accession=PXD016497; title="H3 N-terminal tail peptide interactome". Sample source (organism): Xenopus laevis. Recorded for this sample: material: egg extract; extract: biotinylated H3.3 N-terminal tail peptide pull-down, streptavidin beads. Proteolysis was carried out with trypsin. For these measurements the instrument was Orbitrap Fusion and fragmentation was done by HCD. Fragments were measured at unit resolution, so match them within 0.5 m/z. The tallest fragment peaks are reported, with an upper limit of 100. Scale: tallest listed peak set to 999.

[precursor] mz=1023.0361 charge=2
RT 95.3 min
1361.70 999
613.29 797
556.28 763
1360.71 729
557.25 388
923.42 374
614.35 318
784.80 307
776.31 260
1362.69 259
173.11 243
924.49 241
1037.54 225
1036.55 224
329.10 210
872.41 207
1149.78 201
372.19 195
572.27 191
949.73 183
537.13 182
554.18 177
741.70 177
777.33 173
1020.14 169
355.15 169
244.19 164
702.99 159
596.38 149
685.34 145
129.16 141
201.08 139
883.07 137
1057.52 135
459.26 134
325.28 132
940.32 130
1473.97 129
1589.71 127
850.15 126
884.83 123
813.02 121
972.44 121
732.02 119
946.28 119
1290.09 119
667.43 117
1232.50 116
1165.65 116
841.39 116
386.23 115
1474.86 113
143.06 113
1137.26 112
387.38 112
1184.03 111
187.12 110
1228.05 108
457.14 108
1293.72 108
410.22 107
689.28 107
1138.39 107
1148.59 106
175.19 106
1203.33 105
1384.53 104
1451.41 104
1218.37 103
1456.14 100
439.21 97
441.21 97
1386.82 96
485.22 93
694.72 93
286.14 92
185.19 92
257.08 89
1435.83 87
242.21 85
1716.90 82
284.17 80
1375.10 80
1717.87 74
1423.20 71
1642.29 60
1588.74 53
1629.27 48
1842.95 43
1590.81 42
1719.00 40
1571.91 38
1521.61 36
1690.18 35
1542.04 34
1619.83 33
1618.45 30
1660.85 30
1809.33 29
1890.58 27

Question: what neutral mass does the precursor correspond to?
2044.058 Da. Working: subtract the proton mass 1.00728 from the m/z, then multiply by 2.

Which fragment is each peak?
mz,ion
459.26,y5
556.28,y6 +P
613.29,y7 +G
776.31,y8 +Y
923.42,y9 +F
1036.55,y10 +L
1360.71,y13 +PNL
1588.74,y15 +DL
1716.90,y17 +GA
201.08,b2 +SL
329.10,b3 +Q
386.23,b4 +G
457.14,b5 +A
572.27,b6 +D
685.34,b7 +L
129.16,y1-H2O
187.12,y2-NH3
441.21,y5-H2O
596.38,y7-NH3
1571.91,y15-NH3
439.21,b5-H2O
554.18,b6-H2O
173.11,a2
614.35,y7 M+1
924.49,y9 M+1
1717.87,y17 M+1

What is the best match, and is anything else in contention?
SLQGADLPNLLFYGPPGTGK
ID confidence: confident, 99%

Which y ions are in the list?
y5, y6, y7, y8, y9, y10, y13, y15 and y17.